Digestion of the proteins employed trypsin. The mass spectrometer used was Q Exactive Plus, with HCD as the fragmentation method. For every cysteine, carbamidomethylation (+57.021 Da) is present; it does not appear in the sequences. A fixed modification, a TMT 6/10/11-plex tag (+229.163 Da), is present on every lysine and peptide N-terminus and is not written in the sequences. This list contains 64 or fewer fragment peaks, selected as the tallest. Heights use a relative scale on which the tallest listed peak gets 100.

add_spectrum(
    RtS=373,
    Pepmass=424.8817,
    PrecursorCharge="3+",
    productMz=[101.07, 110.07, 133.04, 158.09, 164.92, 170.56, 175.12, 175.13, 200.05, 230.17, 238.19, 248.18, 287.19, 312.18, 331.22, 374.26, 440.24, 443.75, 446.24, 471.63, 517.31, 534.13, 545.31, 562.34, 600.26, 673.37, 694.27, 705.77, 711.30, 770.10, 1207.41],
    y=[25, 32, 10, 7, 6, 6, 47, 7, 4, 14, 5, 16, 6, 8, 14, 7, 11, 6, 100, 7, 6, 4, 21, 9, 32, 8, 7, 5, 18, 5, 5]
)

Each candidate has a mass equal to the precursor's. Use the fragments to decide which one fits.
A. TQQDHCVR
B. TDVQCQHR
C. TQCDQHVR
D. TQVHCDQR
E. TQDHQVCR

Choice B, TDVQCQHR.

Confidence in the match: firm, 99%
Peaks accounted for: 101.07 (Imm-Q) | 110.07 (Imm-H) | 133.04 (Imm-C(cam)) | 158.09 (y1-NH3) | 175.12 (y1) | 230.17 (tag ion) | 312.18 (y2) | 331.22 (b1) | 440.24 (y3) | 446.24 (b2) | 517.31 (a3) | 545.31 (b3) | 600.26 (y4) | 673.37 (b4) | 711.30 (y5-NH3)